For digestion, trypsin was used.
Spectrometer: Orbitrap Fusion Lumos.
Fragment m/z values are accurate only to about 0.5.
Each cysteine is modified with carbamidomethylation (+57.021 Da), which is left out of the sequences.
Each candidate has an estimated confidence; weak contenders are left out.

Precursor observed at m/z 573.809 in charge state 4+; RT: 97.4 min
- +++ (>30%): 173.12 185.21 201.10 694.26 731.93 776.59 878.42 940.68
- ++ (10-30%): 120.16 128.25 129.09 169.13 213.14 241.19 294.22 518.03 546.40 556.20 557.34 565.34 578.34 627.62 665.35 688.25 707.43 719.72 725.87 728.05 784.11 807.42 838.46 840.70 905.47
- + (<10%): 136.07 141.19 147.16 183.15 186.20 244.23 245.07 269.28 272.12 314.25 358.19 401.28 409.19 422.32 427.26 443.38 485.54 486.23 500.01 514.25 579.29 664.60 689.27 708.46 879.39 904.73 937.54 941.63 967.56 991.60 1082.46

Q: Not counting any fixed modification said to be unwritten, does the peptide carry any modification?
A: No, nothing to report.

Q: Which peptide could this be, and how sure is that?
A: VLSLAELKDKLDEMEGVQFK (0.99)

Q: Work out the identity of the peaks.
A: y1 = 147.16, y2 = 294.22, y3 = 422.32, y5 = 578.34, y6 = 707.43, y7 = 838.46, y8 = 967.56, y9 = 1082.46, y13++ = 784.11, y14++ = 840.70, y16++ = 940.68, y16+++ = 627.62, y17+++ = 665.35, y18+++ = 694.26, y19+++ = 731.93, b2 = 213.14, b9++ = 485.54, b13++ = 728.05, a2 = 185.21, imm(F) = 120.16, y5 13C = 579.29

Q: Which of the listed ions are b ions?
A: b2, b9 and b13.